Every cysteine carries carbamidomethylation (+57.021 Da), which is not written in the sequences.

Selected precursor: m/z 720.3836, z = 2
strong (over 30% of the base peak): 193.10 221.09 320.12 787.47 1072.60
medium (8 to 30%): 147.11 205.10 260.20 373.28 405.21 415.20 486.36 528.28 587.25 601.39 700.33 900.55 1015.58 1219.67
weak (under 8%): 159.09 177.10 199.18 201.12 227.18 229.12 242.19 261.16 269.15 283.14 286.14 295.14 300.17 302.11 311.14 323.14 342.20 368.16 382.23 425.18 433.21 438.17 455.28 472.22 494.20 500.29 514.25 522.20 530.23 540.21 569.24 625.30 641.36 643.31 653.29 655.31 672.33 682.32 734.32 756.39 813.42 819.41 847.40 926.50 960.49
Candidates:
1. GYFGDIWDIILK, probability 99%
Chemical formula: C71H102N14O18
Calculated mass: 1438.7497 Da
Precursor error: +2.1 ppm
Cleavages seen: 10 of 11
From protein: Fatty-acid amide hydrolase 1 (Faah, P97612)
Protein positions: 525-536
Species: Rattus norvegicus
Precursor neutral mass: 1438.753 Da
Residues whose order the peaks leave open: G1-Y2
Assigned peaks:
y1 +K	147.11
y2 +L	260.20
y3 +I	373.28
y4 +I	486.36
y5 +D	601.39
y6 +W	787.47
y7 +I	900.55
y8 +D	1015.58
y9 +G	1072.60
y10 +F	1219.67
b2 +GY	221.09
b3 +F	368.16
b4 +G	425.18
b5 +D	540.21
b6 +I	653.29
y2-H2O	242.19
b5-H2O	522.20
a2	193.10
a6	625.30
internal-FG-CO	177.10
internal-II-CO	199.18
internal-DI-CO	201.12
internal-FG	205.10
internal-II	227.18
internal-DI	229.12
internal-YF-CO	283.14
internal-GDI	286.14
internal-IW	300.17
internal-WD	302.11
internal-YF	311.14
internal-FGD	320.12
internal-DII	342.20
internal-DIW	415.20
internal-FGDI	433.21
internal-DIIL	455.28
internal-GDIW	472.22
internal-IWDI	528.28
internal-DIWD	530.23
imm(W)	159.09

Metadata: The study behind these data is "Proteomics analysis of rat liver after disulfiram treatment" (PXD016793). This one is from Rattus norvegicus. Proteins were proteolysed with trypsin. How were the spectra acquired? On Q Exactive, using HCD.